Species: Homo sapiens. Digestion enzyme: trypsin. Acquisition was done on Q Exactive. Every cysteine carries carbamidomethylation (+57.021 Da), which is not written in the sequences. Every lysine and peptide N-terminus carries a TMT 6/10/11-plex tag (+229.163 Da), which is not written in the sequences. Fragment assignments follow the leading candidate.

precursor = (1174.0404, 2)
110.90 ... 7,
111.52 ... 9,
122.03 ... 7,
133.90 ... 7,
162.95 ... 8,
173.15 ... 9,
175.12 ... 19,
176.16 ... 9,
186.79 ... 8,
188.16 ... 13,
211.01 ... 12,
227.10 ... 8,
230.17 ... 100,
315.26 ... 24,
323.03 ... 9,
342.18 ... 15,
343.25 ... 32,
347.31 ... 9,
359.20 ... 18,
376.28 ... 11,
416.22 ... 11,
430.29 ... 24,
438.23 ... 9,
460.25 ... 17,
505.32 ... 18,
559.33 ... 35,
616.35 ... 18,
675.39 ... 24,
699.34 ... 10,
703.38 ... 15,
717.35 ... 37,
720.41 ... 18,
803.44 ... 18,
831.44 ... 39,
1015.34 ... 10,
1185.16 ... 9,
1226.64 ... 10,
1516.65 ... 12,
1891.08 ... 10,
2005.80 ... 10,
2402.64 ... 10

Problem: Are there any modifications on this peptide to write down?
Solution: None to report.

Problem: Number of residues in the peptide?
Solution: Residue count: 19.

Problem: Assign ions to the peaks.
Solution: y1+ (175.12); y3+ (359.20); y4+ (460.25); y6+ (717.35); y13+ (1516.65); b1+ (343.25); b2+ (430.29); b3+ (559.33); b4+ (616.35); b5+ (703.38); b6+ (831.44); y3-NH3+ (342.18); y6-H2O+ (699.34); a1+ (315.26); a5+ (675.39); a6+ (803.44); tag ion (230.17)

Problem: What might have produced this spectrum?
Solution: LSEGSQPAEEEEDQETPSR (confidence 0.99)

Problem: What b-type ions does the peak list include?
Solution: b1, b2, b3, b4, b5 and b6.

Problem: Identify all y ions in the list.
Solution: y1, y3, y4, y6 and y13.

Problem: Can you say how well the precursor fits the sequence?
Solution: We calculate m/z 1174.0404, so the error is 0.0 ppm.